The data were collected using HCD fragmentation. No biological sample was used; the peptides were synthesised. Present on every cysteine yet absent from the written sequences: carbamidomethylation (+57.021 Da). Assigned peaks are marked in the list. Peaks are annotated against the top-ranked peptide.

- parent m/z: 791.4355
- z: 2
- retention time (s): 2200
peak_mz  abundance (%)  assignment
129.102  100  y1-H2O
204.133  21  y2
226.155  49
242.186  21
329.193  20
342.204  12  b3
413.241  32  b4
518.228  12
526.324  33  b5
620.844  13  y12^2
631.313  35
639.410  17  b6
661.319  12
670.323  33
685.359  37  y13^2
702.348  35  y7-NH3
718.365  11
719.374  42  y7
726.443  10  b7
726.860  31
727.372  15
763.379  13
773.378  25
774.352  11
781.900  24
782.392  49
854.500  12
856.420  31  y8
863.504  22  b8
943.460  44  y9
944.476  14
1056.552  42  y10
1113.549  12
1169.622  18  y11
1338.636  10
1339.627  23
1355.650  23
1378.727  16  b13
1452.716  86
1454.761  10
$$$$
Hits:
- IVEAILSHPAFAEGK (almost certain, 99%)
Chemical formula: C73H116N18O21; Theoretical neutral mass: 1580.8562 Da; Intensity explained: 49%; Precursor neutral mass: 1580.856 Da; Order not shown by the fragments: I1-V2, P9-E13, G14-K15